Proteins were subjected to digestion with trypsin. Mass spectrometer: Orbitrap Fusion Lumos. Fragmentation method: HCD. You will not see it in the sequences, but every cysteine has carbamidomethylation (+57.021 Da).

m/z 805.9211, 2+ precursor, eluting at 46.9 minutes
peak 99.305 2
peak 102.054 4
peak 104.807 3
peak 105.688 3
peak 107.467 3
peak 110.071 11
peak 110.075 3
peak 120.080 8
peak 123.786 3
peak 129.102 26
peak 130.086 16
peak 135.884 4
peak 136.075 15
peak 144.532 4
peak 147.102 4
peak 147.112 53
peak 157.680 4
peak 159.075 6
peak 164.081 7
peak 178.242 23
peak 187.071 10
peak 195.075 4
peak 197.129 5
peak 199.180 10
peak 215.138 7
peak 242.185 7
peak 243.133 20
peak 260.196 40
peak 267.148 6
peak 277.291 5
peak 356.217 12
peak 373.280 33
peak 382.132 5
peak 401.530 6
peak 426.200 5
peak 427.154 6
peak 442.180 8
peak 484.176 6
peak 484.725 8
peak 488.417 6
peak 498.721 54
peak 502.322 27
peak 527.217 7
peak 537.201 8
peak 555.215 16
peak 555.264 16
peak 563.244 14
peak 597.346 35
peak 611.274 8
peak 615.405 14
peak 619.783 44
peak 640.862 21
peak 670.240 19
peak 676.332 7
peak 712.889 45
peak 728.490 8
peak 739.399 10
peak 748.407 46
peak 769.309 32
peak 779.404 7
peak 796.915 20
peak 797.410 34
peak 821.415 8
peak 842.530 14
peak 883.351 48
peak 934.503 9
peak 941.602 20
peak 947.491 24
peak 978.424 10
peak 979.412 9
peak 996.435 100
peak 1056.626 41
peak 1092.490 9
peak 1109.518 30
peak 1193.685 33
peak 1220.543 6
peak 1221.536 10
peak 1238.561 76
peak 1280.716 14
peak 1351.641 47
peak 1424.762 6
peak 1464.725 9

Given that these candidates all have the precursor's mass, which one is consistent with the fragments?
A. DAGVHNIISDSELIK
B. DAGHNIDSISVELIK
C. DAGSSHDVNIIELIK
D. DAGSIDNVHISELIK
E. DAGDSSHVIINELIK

DAGSSHDVNIIELIK, option C. Match counts for b and y ions: 15 for A, 15 for B, 31 for C, 17 for D and 19 for E.

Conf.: 99%
Fragment assignments:
102.054: imm E
110.071: imm H
129.102: y1-H2O
130.086: y1-NH3
147.112: y1
159.075: a2
187.071: b2
215.138: internal-IE-CO
242.185: y2-H2O
243.133: internal-IE
260.196: y2
356.217: internal-IIE
373.280: y3
427.154: internal-SSHD
442.180: b9^2+
498.721: b10^2+
502.322: y4
527.217: a6
537.201: b6-H2O
555.215: b6
555.264: b11^2+
597.346: y10^2+
611.274: b12-NH3^2+
615.405: y5
619.783: b12^2+
640.862: y11^2+
670.240: b7
676.332: b13^2+
712.889: y13^2+
728.490: y6
739.399: y14-H2O^2+
748.407: y14^2+
769.309: b8
796.915: p-H2O^2+
797.410: p-NH3^2+
842.530: y7
883.351: b9
941.602: y8
978.424: b10-H2O
979.412: b10-NH3
996.435: b10
1056.626: y9
1092.490: b11-NH3
1109.518: b11
1193.685: y10
1220.543: b12-H2O
1221.536: b12-NH3
1238.561: b12
1280.716: y11
1351.641: b13
1424.762: y13
1464.725: b14